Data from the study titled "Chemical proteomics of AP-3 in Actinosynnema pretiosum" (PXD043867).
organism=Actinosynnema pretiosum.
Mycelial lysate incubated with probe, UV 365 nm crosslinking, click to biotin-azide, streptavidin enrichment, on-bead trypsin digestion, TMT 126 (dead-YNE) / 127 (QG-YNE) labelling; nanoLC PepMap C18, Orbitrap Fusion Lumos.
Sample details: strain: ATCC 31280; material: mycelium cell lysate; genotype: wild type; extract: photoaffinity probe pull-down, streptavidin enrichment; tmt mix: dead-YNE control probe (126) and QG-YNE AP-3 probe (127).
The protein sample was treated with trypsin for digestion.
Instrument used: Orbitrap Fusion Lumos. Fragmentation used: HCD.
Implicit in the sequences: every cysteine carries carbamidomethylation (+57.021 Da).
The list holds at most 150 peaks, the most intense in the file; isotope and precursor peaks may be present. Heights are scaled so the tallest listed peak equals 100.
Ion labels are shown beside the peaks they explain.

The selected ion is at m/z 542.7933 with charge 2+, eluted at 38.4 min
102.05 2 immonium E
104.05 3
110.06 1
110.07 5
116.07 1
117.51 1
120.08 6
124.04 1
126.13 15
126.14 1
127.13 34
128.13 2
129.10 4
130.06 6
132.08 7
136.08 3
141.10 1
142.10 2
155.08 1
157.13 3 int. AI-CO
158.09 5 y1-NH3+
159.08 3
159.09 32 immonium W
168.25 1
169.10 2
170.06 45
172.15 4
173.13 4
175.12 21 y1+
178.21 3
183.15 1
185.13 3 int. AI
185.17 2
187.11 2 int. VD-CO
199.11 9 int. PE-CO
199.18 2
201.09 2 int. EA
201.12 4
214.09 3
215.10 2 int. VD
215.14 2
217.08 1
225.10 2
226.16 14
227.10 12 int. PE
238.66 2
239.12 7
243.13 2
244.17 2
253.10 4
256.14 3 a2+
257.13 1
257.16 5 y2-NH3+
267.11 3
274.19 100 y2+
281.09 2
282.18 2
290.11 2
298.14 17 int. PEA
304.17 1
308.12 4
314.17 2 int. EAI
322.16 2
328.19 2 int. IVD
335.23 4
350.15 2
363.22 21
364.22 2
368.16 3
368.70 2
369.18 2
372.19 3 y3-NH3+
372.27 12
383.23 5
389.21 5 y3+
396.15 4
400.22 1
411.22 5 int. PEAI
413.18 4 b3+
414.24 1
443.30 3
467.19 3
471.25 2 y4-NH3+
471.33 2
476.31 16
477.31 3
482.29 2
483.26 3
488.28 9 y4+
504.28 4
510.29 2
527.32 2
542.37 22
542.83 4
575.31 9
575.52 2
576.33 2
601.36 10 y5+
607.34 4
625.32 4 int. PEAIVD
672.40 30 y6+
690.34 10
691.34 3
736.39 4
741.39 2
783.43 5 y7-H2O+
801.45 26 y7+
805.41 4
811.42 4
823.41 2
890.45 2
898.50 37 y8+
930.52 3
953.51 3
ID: WPEAIVDVR
P(correct): 99%
Alternatives: -
Molecular formula: C50H77N13O14 | Monoisotopic mass: 1083.5713 Da | Precursor mass error: +0.7 ppm | Intensity explained: 48% | Backbone bonds with an ion: 8 of 8 | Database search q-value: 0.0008 | Measured neutral mass: 1083.572 Da